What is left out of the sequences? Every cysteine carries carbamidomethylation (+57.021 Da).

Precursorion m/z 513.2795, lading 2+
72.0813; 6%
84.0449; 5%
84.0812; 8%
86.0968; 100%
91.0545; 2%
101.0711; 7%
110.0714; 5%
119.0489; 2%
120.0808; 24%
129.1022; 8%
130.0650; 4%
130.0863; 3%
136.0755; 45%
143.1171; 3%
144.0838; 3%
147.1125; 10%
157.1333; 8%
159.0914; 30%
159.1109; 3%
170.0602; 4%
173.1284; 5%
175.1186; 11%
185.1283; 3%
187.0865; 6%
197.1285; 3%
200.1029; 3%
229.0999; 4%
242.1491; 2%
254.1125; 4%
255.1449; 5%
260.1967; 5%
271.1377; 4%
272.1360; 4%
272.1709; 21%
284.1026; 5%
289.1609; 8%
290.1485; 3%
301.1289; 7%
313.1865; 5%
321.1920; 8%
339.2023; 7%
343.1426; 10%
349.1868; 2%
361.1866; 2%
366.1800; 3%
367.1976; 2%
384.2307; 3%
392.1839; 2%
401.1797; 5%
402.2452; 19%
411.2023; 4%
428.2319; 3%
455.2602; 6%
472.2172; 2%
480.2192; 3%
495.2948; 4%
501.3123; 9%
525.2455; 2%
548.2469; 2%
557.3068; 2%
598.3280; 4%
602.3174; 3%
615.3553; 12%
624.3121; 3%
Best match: [-17.0265]-QLWNVINR, confident, 99%
PTMs: cyclisation to pyroglutamate on the N-terminus
Theoretical neutral mass: 1024.5454 Da
Error: -0.9 ppm
Explained intensity: 46%
Bond coverage: 5 of 7
Peak identities: {"175.1186": "y1+", "289.1609": "y2+", "402.2452": "y3+", "501.3123": "y4+", "615.3553": "y5+", "411.2023": "b3+", "525.2455": "b4+", "624.3121": "b5+", "272.1360": "y2-NH3+", "598.3280": "y5-NH3+", "84.0449": "a1+", "197.1285": "a2+", "301.1289": "int(WN)", "72.0813": "V immonium", "86.0968": "L/I immonium", "101.0711": "Q immonium", "159.0914": "W immonium"}

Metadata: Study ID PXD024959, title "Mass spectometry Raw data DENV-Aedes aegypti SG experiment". Species listed for the study: Aedes aegypti and Dengue virus. Protein cleavage by trypsin.